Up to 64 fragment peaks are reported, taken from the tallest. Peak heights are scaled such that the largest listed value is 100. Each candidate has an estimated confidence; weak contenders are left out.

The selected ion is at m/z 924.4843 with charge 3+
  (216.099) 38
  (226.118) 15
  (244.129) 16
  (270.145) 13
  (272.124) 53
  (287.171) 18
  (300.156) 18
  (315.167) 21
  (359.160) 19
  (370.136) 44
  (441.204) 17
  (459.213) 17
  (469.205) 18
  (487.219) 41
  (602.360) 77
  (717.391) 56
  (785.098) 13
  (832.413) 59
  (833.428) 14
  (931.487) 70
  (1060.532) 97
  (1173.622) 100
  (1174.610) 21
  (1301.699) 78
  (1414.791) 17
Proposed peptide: GDVSGAVEALEESLLKIEVDDSVQLR
Confidence: 0.90
Competing matches: none close
PTMs: none
Precursor error: +2.7 ppm
Share of listed intensity explained: 84%
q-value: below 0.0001
Residues whose order the peaks leave open: G1-V3, G5-A6, V7-L14, S22-R26
Fragment matches:
  (216.099) 38 "SGA internal"
  (226.118) 15 "unknown"
  (244.129) 16 "a3"
  (270.145) 13 "unknown"
  (272.124) 53 "b3"
  (287.171) 18 "unknown"
  (300.156) 18 "AVE internal"
  (315.167) 21 "SVQ internal"
  (359.160) 19 "b4"
  (370.136) 44 "unknown"
  (441.204) 17 "unknown"
  (459.213) 17 "LEES internal"
  (469.205) 18 "b6-H2O"
  (487.219) 41 "b6"
  (602.360) 77 "y5"
  (717.391) 56 "y6"
  (785.098) 13 "unknown"
  (832.413) 59 "y7"
  (833.428) 14 "unknown"
  (931.487) 70 "y8"
  (1060.532) 97 "y9"
  (1173.622) 100 "y10"
  (1174.610) 21 "unknown"
  (1301.699) 78 "y11"
  (1414.791) 17 "y12"

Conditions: Taxon: Microbacterium sp. For digestion, trypsin was used. Instrument: Q Exactive HF.